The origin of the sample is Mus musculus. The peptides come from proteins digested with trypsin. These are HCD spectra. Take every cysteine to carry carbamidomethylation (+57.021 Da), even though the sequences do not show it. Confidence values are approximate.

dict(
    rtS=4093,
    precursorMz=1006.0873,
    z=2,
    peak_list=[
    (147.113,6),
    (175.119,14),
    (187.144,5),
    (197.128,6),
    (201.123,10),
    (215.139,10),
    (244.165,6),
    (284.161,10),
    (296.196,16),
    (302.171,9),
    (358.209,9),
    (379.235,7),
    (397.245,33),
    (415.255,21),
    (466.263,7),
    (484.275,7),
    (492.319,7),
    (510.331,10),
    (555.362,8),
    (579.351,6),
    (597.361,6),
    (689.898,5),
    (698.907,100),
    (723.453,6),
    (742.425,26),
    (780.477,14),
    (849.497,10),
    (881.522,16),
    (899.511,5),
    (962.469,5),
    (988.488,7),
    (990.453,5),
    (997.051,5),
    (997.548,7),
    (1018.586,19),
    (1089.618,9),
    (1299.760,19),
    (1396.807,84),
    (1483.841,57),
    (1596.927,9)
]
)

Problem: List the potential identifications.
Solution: LTVTISPPLAHTGPAPVLAR 99%

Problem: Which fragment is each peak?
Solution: 175.119 is y1; 187.144 is a2; 197.128 is b2-H2O; 201.123 is internal TV; 215.139 is b2; 284.161 is internal TVT-H2O; 296.196 is b3-H2O; 302.171 is internal TVT; 379.235 is internal PPLA; 397.245 is b4-H2O; 415.255 is b4; 510.331 is b5-H2O; 555.362 is y5; 597.361 is b6-H2O; 689.898 is y14-H2O^2+; 698.907 is y14^2+; 723.453 is y7; 742.425 is y15^2+; 780.477 is y8; 849.497 is y17^2+; 881.522 is y9; 1018.586 is y10; 1089.618 is y11; 1299.760 is y13; 1396.807 is y14; 1483.841 is y15; 1596.927 is y16

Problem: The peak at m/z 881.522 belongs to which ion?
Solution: m/z 881.522 is labelled y9, which refers to the last 9 residues (TGPAPVLAR), charge 1+.

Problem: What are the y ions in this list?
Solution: y1, y5, y7, y8, y9, y10, y11, y13, y14, y15, y16 and y17.

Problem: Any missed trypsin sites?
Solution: Count: 0.